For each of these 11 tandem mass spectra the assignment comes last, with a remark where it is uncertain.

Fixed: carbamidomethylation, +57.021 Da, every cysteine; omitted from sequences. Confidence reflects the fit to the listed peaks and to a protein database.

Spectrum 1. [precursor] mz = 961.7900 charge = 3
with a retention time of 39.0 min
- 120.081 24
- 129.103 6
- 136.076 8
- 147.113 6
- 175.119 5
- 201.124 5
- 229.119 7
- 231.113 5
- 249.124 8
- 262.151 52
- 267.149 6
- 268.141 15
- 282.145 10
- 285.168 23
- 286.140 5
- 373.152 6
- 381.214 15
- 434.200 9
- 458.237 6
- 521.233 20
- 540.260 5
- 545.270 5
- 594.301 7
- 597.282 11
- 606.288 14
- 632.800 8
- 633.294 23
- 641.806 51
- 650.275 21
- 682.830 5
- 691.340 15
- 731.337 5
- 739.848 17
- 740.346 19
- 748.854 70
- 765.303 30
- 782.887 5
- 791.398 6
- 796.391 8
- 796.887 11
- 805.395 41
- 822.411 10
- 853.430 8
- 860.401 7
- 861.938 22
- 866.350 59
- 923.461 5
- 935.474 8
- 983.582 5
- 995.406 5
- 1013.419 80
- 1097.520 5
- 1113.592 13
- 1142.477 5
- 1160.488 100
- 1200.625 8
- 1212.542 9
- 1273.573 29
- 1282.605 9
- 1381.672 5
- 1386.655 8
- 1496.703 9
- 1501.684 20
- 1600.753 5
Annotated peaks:
  175.119 y1 +R
  262.151 y2 +S
  434.200 y4 +GD
  521.233 y5 +S
  650.275 y6 +E
  765.303 y7 +D
  866.350 y8 +T
  1013.419 y9 +F
  1160.488 y10 +F
  1273.573 y11 +L
  1386.655 y12 +L
  1501.684 y13 +D
  1600.753 y14 +V
  285.168 b2 +QR
  594.301 b5 +PPD
  822.411 b7 +LD
  923.461 b8 +T
  1097.520 b10 +SS
  606.288 b11^2+ +N
  1282.605 b12 +A
  641.806 b12^2+
  1381.672 b13 +V
  691.340 b13^2+
  1496.703 b14 +D
  748.854 b14^2+
  805.395 b15^2+ +L
  861.938 b16^2+ +L
  935.474 b17^2+ +F
  995.406 y9-H2O
  1142.477 y10-H2O
  268.141 b2-NH3
  540.260 b10-H2O^2+
  597.282 b11-H2O^2+
  632.800 b12-H2O^2+
  633.294 b12-NH3^2+
  682.830 b13-NH3^2+
  739.848 b14-H2O^2+
  740.346 b14-NH3^2+
  796.391 b15-H2O^2+
  796.887 b15-NH3^2+
  853.430 b16-NH3^2+
  201.124 internal DL-CO
  229.119 internal DL
  231.113 internal FT-H2O
  249.124 internal FT
  286.140 internal AVD
  120.081 imm(F)
Proposed peptide: QRPPDLDTSSNAVDLLFFTDESGDSR via the M+1 peak
Confidence: fairly confident
Elemental formula: C122H188N34O47

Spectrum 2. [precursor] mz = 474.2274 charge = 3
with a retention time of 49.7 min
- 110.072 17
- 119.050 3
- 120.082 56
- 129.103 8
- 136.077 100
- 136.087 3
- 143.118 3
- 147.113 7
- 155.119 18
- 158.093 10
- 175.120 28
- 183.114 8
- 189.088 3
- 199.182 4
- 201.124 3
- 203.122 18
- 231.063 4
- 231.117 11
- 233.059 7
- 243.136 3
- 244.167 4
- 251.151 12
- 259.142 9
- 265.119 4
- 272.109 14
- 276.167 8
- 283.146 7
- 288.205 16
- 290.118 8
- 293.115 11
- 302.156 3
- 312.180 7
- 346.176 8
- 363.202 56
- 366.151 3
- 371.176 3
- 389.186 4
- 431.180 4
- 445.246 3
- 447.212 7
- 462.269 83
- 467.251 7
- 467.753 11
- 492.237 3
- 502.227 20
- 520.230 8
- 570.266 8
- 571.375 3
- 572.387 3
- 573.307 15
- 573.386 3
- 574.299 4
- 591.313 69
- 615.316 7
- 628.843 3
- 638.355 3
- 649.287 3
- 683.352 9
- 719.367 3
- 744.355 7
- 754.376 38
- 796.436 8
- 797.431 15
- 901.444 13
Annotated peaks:
  175.120 y1 +R
  276.167 y2 +T
  363.202 y3 +S
  462.269 y4 +V
  591.313 y5 +E
  754.376 y6 +Y
  901.444 y7 +F
  231.117 b2 +VM
  302.156 b3 +A
  389.186 b4 +S
  520.230 b5 +M
  158.093 y1-NH3
  259.142 y2-NH3
  346.176 y3-NH3
  445.246 y4-NH3
  573.307 y5-H2O
  371.176 b4-H2O
  649.287 b6-H2O
  203.122 a2
  492.237 a5
  189.088 internal ST
  265.119 internal YE-CO
  272.109 internal MAS-H2O
  290.118 internal MAS
  293.115 internal YE
  366.151 internal SMF
  120.082 imm(F)
  136.077 imm(Y)
Proposed peptide: VMASMFYEVSTR
Confidence: confident
Elemental formula: C62H97N15O19S2

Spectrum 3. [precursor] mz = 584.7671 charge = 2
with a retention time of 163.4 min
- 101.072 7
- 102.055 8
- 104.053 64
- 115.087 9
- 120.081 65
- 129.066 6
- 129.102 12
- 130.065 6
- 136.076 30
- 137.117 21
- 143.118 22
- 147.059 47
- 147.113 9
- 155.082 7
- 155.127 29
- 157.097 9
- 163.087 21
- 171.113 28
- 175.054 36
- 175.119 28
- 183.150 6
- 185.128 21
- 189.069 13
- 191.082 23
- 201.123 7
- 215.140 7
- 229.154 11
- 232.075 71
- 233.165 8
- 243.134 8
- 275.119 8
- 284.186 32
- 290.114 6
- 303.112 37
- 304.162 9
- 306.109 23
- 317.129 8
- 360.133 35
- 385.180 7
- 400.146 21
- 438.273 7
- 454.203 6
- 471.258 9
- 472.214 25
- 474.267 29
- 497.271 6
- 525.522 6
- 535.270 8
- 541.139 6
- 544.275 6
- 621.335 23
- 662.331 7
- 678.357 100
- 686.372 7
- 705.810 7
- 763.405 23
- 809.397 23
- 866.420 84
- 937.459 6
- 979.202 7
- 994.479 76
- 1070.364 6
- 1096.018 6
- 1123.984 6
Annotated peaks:
  175.119 y1 +R
  304.162 y2 +E
  474.267 y4 +GL
  621.335 y5 +F
  678.357 y6 +G
  809.397 y7 +M
  866.420 y8 +G
  937.459 y9 +A
  994.479 y10 +G
  175.054 b1 +[Carbamyl]-M
  232.075 b2 +G
  303.112 b3 +A
  360.133 b4 +G
  147.059 a1
  275.119 a3
  101.072 internal GA-CO
  129.066 internal GA
  143.118 internal GL-CO
  171.113 internal GL
  189.069 internal GM
  215.140 internal LE-CO
  243.134 internal LE
  317.129 internal GAGM
  102.055 imm(E)
  104.053 imm(M)
  120.081 imm(F)
Proposed peptide: [Carbamyl]-MGAGMGFGLER
Confidence: confident
Elemental formula: C48H77N15O15S2

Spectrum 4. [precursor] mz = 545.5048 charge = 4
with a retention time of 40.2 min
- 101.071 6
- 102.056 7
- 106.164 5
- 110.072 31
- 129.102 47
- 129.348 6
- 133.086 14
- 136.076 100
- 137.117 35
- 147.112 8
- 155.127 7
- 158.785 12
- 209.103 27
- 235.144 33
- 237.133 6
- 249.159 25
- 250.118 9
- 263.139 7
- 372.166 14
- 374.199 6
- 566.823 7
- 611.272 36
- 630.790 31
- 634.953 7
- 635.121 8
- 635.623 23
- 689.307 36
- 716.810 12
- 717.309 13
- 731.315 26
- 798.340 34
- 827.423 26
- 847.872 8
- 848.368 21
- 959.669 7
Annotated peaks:
  147.112 y1 +K
  731.315 y6
  630.790 y11^2+
  716.810 y13^2+ +GN[Deamidated]
  798.340 y14^2+ +Y
  847.872 y15^2+ +V
  611.272 y16^3+ +H
  634.953 y17^3+ +A
  689.307 y18^3+ +Y
  374.199 b6^2+
  129.102 y1-H2O
  249.159 a2
  209.103 internal AH
  235.144 internal VY-CO
  237.133 internal HV
  263.139 internal VY
  372.166 internal YAH
  101.071 imm(Q)
  102.056 imm(E)
  110.072 imm(H)
  136.076 imm(Y)
  717.309 y13^2+ isotope
Proposed peptide: LYAHVYGN[Deamidated]GQSEKPDENEK
Confidence: confident
Elemental formula: C94H139N25O35

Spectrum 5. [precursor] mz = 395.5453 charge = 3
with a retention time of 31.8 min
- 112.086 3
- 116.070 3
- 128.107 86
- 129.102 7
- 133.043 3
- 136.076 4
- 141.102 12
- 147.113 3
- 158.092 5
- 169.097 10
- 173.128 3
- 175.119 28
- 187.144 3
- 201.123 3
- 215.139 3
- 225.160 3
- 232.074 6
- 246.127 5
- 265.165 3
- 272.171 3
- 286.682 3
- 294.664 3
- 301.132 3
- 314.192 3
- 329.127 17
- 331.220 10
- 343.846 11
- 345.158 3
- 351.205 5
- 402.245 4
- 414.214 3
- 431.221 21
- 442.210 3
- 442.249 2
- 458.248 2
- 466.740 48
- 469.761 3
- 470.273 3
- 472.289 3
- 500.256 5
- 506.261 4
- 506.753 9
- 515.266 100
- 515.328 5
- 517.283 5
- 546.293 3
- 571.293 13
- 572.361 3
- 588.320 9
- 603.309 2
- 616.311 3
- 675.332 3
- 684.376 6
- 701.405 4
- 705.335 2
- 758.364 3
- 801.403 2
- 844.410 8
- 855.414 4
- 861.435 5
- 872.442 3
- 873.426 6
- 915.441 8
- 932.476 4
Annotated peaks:
  175.119 y1 +R
  331.220 y2 +R
  517.283 y4 +GE
  588.320 y5 +A
  294.664 y5^2+
  701.405 y6 +I
  351.205 y6^2+
  861.435 y7 +C
  431.221 y7^2+
  932.476 y8 +A
  466.740 y8^2+
  515.266 y9^2+ +P
  343.846 y9^3+
  158.092 y1-NH3
  314.192 y2-NH3
  442.249 y3-H2O
  500.256 y4-NH3
  571.293 y5-NH3
  684.376 y6-NH3
  844.410 y7-NH3
  915.441 y8-NH3
  506.261 y9-H2O^2+
  506.753 y9-NH3^2+
  128.107 a1
  225.160 a2
  141.102 internal PA-CO
  169.097 internal PA
  232.074 internal AC
  329.127 internal PAC
  345.158 internal ACI
  442.210 internal PACI
  112.086 imm(R-NH3)
  133.043 imm(C(cam))
Proposed peptide: [Acetyl]-IPACIAGERR
Confidence: confident
Elemental formula: C49H85N17O15S

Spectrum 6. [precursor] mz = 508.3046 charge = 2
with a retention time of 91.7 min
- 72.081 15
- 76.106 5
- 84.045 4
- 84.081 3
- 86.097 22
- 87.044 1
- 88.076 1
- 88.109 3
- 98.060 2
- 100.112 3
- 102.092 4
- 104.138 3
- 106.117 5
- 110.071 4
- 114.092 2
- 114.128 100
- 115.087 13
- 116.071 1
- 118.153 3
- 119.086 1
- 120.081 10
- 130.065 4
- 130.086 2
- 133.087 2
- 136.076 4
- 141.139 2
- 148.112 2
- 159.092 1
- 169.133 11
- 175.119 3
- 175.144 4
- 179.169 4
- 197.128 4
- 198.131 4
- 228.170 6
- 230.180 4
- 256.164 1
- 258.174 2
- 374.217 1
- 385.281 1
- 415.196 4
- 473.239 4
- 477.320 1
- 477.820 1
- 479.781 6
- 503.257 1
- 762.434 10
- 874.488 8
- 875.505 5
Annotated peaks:
  175.119 y1 +R
  114.092 a1
  72.081 imm(V)
  84.045 imm(Q-NH3)
  86.097 imm(L/I)
  120.081 imm(F)
Proposed peptide: [Acetyl]-VLTFQPLR
Confidence: tentative

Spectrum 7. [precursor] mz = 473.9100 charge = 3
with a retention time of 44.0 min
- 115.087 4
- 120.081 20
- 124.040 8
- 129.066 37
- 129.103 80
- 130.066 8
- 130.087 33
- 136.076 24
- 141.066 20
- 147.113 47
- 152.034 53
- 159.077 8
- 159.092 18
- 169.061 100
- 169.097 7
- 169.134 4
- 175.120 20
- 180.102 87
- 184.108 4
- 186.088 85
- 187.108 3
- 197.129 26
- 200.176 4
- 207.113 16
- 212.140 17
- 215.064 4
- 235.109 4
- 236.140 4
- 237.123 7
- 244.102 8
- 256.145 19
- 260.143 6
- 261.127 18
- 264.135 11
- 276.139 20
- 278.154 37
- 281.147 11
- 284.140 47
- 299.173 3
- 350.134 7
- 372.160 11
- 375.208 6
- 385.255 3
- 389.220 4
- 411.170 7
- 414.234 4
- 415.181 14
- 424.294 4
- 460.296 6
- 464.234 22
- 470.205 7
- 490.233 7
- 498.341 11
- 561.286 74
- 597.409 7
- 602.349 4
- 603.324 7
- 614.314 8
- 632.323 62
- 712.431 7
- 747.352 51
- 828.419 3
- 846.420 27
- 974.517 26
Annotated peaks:
  147.113 y1 +K
  278.154 y2 +M
  464.234 y3 +W
  561.286 y4 +P
  281.147 y4^2+
  632.323 y5 +A
  747.352 y6 +D
  846.420 y7 +V
  974.517 y8 +K
  186.088 b2 +GQ
  299.173 b3 +I
  129.103 y1-H2O
  130.087 y1-NH3
  260.143 y2-H2O
  261.127 y2-NH3
  169.061 b2-NH3
  169.097 internal AP
  256.145 internal PW-CO
  276.139 internal M[Oxidation]K
  284.140 internal PW
  375.208 internal M[Oxidation]KV
  389.220 internal IM[Oxidation]K
  414.234 internal KVDA
  415.181 internal PWM
  470.205 internal DAPW
  490.233 internal M[Oxidation]KVD
  159.092 imm(W)
Proposed peptide: GQIM[Oxidation]KVDAPWMK
Confidence: confident
Elemental formula: C63H102N16O17S2

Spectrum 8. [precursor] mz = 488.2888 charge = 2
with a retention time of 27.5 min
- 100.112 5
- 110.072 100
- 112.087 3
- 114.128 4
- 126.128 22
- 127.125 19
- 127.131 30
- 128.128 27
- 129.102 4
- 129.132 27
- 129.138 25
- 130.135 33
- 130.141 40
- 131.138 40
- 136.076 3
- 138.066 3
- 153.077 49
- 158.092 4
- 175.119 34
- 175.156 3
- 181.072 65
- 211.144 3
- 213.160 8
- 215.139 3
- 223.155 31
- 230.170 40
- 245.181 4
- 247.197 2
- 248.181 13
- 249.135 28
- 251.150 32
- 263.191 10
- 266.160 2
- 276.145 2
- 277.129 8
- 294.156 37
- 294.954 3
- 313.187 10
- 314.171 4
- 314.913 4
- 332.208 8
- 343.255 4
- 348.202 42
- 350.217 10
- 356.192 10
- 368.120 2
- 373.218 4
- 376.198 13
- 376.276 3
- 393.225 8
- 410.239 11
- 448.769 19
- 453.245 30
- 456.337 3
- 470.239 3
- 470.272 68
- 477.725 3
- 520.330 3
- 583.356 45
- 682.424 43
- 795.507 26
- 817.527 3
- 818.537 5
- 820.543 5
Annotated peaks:
  175.119 y1 +R
  373.218 y3 +PT
  470.272 y4 +P
  583.356 y5 +L
  682.424 y6 +V
  795.507 y7 +L
  181.072 b1 +[Carbamyl]-H
  294.156 b2 +L
  393.225 b3 +V
  158.092 y1-NH3
  356.192 y3-NH3
  453.245 y4-NH3
  276.145 b2-H2O
  153.077 a1
  266.160 a2
  211.144 internal LP
  213.160 internal LV
  110.072 imm(H)
  112.087 imm(R-NH3)
Proposed peptide: [Carbamyl]-HLVLPPTR
Confidence: confident
Elemental formula: C44H74N14O11

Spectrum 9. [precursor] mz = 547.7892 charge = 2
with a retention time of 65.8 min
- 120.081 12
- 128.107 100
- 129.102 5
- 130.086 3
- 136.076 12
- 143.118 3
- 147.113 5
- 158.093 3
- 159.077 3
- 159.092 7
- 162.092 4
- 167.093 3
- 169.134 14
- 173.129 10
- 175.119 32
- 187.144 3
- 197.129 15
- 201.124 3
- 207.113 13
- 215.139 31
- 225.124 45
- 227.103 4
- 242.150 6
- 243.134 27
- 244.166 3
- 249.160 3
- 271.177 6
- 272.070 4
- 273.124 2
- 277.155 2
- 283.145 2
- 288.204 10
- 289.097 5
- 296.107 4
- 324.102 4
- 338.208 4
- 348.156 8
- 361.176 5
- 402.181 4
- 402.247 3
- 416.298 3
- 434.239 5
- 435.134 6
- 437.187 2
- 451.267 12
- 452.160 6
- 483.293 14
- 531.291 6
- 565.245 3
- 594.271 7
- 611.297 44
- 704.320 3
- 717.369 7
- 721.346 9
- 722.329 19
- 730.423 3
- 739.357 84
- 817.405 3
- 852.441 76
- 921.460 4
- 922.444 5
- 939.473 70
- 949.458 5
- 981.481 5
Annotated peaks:
  175.119 y1 +R
  288.204 y2 +L
  451.267 y3 +Y
  611.297 y4 +C
  739.357 y5 +Q
  852.441 y6 +I
  939.473 y7 +S
  243.134 b2 +[Acetyl]-LS
  158.093 y1-NH3
  271.177 y2-NH3
  434.239 y3-NH3
  594.271 y4-NH3
  722.329 y5-NH3
  921.460 y7-H2O
  922.444 y7-NH3
  225.124 b2-H2O
  338.208 b3-H2O
  128.107 a1
  215.139 a2
  173.129 internal SI-CO
  201.124 internal SI
  242.150 internal IQ
  249.160 internal YL-CO
  277.155 internal YL
  289.097 internal QC
  296.107 internal CY-CO
  324.102 internal CY
  402.181 internal IQC
  437.187 internal CYL
  452.160 internal QCY
  565.245 internal IQCY
  136.076 imm(Y)
Proposed peptide: [Acetyl]-LSIQCYLR
Confidence: confident
Elemental formula: C48H79N13O14S

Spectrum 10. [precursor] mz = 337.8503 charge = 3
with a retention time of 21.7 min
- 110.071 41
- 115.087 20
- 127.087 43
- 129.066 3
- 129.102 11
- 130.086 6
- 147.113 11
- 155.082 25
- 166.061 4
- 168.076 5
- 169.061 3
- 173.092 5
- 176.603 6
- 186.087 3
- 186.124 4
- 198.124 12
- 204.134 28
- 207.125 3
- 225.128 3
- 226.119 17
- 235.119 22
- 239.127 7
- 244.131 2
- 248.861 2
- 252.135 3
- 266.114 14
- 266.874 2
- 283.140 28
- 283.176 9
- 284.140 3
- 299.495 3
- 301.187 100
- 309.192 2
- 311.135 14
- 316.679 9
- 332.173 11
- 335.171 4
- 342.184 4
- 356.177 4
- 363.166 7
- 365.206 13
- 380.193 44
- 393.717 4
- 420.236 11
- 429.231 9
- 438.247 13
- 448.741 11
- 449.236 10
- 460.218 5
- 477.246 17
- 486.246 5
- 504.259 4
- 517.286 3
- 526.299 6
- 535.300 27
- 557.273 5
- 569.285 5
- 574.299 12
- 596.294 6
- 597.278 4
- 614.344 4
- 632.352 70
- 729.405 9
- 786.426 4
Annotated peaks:
  147.113 y1 +K
  204.134 y2 +G
  301.187 y3 +P
  438.247 y4 +H
  535.300 y5 +P
  632.352 y6 +P
  316.679 y6^2+
  729.405 y7 +P
  365.206 y7^2+
  786.426 y8 +G
  393.717 y8^2+
  226.119 b2 +PQ
  283.140 b3 +G
  380.193 b4 +P
  477.246 b5 +P
  574.299 b6 +P
  129.102 y1-H2O
  130.086 y1-NH3
  186.124 y2-H2O
  283.176 y3-H2O
  420.236 y4-H2O
  449.236 y9-NH3^2+
  266.114 b3-NH3
  363.166 b4-NH3
  460.218 b5-NH3
  557.273 b6-NH3
  198.124 a2
  332.173 p-NH3^3+
  127.087 internal GP-CO
  155.082 internal GP
  186.087 internal QG
  207.125 internal PH-CO
  235.119 internal PH
  252.135 internal GPP
  486.246 internal PPHPG
  110.071 imm(H)
Proposed peptide: PQGPPPHPGK
Confidence: confident
Elemental formula: C46H70N14O12

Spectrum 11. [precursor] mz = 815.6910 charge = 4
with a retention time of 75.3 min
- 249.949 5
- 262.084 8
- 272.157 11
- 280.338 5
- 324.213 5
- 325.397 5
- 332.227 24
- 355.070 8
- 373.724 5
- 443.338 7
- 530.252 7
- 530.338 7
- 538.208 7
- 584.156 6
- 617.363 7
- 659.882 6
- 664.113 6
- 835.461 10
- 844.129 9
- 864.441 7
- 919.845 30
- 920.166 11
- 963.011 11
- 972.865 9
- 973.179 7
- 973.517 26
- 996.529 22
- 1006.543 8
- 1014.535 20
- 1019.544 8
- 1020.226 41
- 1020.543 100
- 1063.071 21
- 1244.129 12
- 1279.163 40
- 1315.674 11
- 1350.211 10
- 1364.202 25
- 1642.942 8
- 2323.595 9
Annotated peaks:
  332.227 y3 +KGK
  617.363 y6 +DAV
  835.461 y8 +AF
  972.865 y25^3+
  996.529 y26^3+ +A
  1020.226 y27^3+ +A
  272.157 b3 +TVA
  1063.071 b19^2+
Proposed peptide: TVAACNLPIVRGPCRAFIQLWAFDAVKGK via the M+1 peak
Confidence: fairly confident
Elemental formula: C148H236N42O37S2

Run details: Organism(s): Homo sapiens. Digestion was done with trypsin. Fragmentation was carried out by HCD.